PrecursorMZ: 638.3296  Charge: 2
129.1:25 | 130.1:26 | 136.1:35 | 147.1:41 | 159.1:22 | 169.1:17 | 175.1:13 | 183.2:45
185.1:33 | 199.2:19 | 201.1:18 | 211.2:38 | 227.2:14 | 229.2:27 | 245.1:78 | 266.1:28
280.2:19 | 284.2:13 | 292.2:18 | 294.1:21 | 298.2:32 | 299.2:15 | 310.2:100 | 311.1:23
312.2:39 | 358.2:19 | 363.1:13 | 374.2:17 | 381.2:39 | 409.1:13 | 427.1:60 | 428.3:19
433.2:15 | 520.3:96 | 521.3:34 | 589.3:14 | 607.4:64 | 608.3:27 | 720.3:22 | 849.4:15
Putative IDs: {"(-17.03)-QSLDELSPIYK": 0.99}
Formula: C58H90N12O20
Mass error: +4.1 ppm
Cleavages seen: 8 of 10
Organism: Mus musculus
Precursor neutral mass: 1274.645 Da
Order not shown by the fragments: Q1-S2, P8-I9
Fragment annotation: 129.1 is y1-H2O, 130.1 is y1-NH3, 136.1 is imm Y, 147.1 is y1, 199.2 is b2, 284.2 is a3, 292.2 is y2-H2O, 294.1 is b3-H2O, 310.2 is y2, 312.2 is b3, 409.1 is b4-H2O, 427.1 is b4, 428.3 is b4 isotope, 520.3 is y4, 521.3 is y4 isotope, 589.3 is y5-H2O, 607.4 is y5, 608.3 is y5 isotope, 720.3 is y6, 849.4 is y7

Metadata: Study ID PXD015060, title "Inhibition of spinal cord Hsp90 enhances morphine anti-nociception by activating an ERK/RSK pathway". This one is from Mus musculus. MS instrument: Orbitrap Fusion Lumos. Expect fragment mass errors of up to 0.5 m/z.